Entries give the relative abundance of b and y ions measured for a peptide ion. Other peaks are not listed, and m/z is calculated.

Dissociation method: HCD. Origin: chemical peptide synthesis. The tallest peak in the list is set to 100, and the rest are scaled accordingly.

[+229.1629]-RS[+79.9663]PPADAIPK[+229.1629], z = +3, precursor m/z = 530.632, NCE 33
237.168|18 = y2++,277.138|6 = b2++,376.276|8 = y1+,386.271|2 = b1+,409.710|7 = b5++,467.223|41 = b6++,
470.787|2 = y7++,473.328|100 = y2+,502.742|37 = b7++,519.313|72 = y8++,553.270|2 = b2+,559.284|24 = b8++,
586.413|4 = y3+,657.450|8 = y4+,772.477|2 = y5+,843.514|1 = y6+,1004.476|2 = b7+,1037.619|1 = y8+

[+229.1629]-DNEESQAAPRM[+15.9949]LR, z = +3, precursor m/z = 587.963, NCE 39
175.119|77 = y1+,288.203|14 = y2+,344.700|5 = y5++,345.197|36 = b1+,415.737|4 = y7++,459.240|40 = b2+,
523.282|18 = y9++,587.803|39 = y10++,591.340|2 = y4+,664.326|17 = b10++,709.346|20 = y12++,717.325|100 = b4+,
737.843|10 = b11++,794.385|12 = b12++,804.357|55 = b5+,932.416|26 = b6+,1003.453|15 = b7+,1074.490|6 = b8+

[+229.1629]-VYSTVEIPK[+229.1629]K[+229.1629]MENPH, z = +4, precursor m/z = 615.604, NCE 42
156.077|100 = y1+,253.130|30 = y2+,329.239|42 = b1+,492.302|22 = b2+,579.334|26 = b3+,611.720|7 = b10+++,
680.382|50 = b4+,719.916|11 = y8++,736.429|11 = b13+++,779.450|24 = b5+,890.513|4 = y11++,908.493|41 = b6+,
1021.577|8 = b7+

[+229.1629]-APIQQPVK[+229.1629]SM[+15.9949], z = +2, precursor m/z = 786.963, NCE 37
166.053|2 = y1+,301.207|100 = b1+,398.260|12 = b2+,403.736|2 = y5++,511.344|25 = b3+,610.343|7 = y3+,
636.863|2 = y9++,639.403|51 = b4+,660.924|27 = b8++,704.440|11 = b9++,709.412|2 = y4+,767.461|63 = b5+,
806.464|26 = y5+,864.514|5 = b6+,934.523|5 = y6+,963.582|16 = b7+,1062.582|4 = y7+,1272.718|9 = y9+

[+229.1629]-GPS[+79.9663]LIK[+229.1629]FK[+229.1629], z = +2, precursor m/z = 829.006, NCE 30
287.192|64 = b1+,376.276|100 = y1+,384.244|12 = b2+,523.344|39 = y2+,551.243|15 = b3+,553.889|12 = y5++,
567.838|20 = b6++,641.372|30 = b7++,777.411|42 = b5+,880.602|64 = y3+,993.686|24 = y4+,1106.770|80 = y5+,
1281.737|9 = b7+

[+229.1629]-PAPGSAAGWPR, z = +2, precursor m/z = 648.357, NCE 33
175.119|24 = y1+,272.172|25 = y2+,398.260|94 = b2+,458.251|5 = y3+,710.403|11 = b6+,781.441|11 = b7+,
801.400|6 = y8+,838.462|54 = b8+,898.453|100 = y9+,969.490|15 = y10+,1024.541|35 = b9+

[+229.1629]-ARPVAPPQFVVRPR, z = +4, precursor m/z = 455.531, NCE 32
175.119|24 = y1+,229.158|31 = b2++,264.174|2 = y4++,272.172|13 = y2+,301.207|3 = b1+,313.708|3 = y5++,
327.218|7 = b4++,362.737|100 = b5++,365.886|13 = y9+++,387.243|3 = y6++,411.263|19 = b6++,422.587|3 = y11+++,
428.273|8 = y3+,451.272|24 = y7++,454.938|10 = y12+++,457.308|7 = b2+,459.790|6 = b7++,499.798|38 = y8++,
516.651|8 = b12+++,523.819|74 = b8++,527.341|17 = y4+,548.325|79 = y9++,583.843|42 = y10++,597.353|36 = b9++,
626.410|9 = y5+,633.378|10 = y11++,646.887|5 = b10++,681.904|26 = y12++,773.478|8 = y6+,774.472|4 = b12++,
998.589|5 = y8+

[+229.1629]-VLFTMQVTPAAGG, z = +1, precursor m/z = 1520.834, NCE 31
329.239|22 = b1+,372.188|11 = y5+,442.323|28 = b2+,473.235|6 = y6+,589.391|32 = b3+,690.439|41 = b4+,
821.479|42 = b5+,949.538|100 = b6+,1048.606|67 = b7+,1149.654|60 = b8+,1317.744|8 = b10+,1388.781|4 = b11+

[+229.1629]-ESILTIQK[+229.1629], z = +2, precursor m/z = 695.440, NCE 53
359.213|77 = b1+,376.276|17 = y1+,446.245|100 = b2+,504.334|8 = y2+,559.329|35 = b3+,617.418|3 = y3+,
672.413|14 = b4+,718.466|1 = y4+,773.461|4 = b5+

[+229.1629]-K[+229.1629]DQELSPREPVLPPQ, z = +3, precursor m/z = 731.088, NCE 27
147.076|5 = y1+,244.129|21 = y2+,294.218|1 = b1++,341.182|100 = y3+,351.731|19 = b2++,415.760|1 = b3++,
454.266|3 = y4+,480.282|3 = b4++,536.824|3 = b5++,580.340|6 = b6++,650.387|61 = y6+,702.455|2 = b2+,
706.917|1 = b8++,771.438|2 = b9++,869.499|14 = b11++,926.041|67 = b12++,959.556|1 = b4+,974.567|2 = b13++,
1032.584|2 = y9+

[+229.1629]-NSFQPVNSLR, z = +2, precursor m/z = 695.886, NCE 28
175.119|44 = y1+,288.203|6 = y2+,344.213|33 = b1+,375.235|7 = y3+,431.245|26 = b2+,489.278|7 = y4+,
578.314|21 = b3+,685.399|50 = y6+,706.372|100 = b4+,813.458|16 = y7+,902.493|17 = b6+,960.526|18 = y8+,
1016.536|10 = b7+,1047.558|20 = y9+,1103.568|9 = b8+,1216.652|12 = b9+

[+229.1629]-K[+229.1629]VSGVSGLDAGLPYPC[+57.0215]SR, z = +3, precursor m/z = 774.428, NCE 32
175.119|4 = y1+,260.121|2 = y4++,262.151|2 = y2+,294.218|4 = b1++,343.752|5 = b2++,387.268|6 = b3++,
390.179|13 = y6++,415.779|9 = b4++,422.182|1 = y3+,446.721|2 = y7++,465.313|18 = b5++,508.829|16 = b6++,
519.234|27 = y4+,537.340|30 = b7++,587.428|2 = b1+,593.882|25 = b8++,651.395|92 = b9++,682.298|6 = y5+,
686.914|33 = b10++,715.424|100 = b11++,771.966|53 = b12++,773.529|1 = b3+,779.350|90 = y6+,820.493|2 = b13++,
830.550|1 = b4+,892.435|4 = y7+,902.024|4 = b14++,929.618|2 = b5+,949.456|14 = y8+,1016.650|2 = b6+,
1020.493|15 = y9+,1073.672|2 = b7+,1135.520|10 = y10+,1186.756|1 = b8+,1248.604|1 = y11+,1301.783|1 = b9+,
1305.626|3 = y12+,1392.658|3 = y13+,1429.842|2 = b11+,1542.926|2 = b12+

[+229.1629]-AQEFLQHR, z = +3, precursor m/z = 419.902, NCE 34
156.593|6 = y2++,175.119|49 = y1+,277.164|3 = y4++,301.207|37 = b1+,312.178|33 = y2+,350.698|2 = y5++,
429.266|70 = b2+,440.236|67 = y3+,542.293|3 = b7++,553.320|45 = y4+,558.308|100 = b3+,700.389|9 = y5+,
705.377|21 = b4+,818.461|2 = b5+,829.432|1 = y6+

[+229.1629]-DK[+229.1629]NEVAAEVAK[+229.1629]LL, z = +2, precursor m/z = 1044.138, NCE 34
345.197|22 = b1+,602.444|22 = y3+,658.367|17 = b8++,673.481|17 = y4+,702.455|6 = b2+,707.901|6 = b9++,
743.419|11 = b10++,772.549|11 = y5+,816.498|6 = b3+,872.043|61 = y12++,901.592|6 = y6+,922.048|100 = b11++,
945.541|28 = b4+,972.629|11 = y7+,978.590|50 = b12++,1115.646|11 = b6+,1142.735|11 = y9+,1186.683|11 = b7+,
1315.726|17 = b8+,1414.794|11 = b9+,1485.831|17 = b10+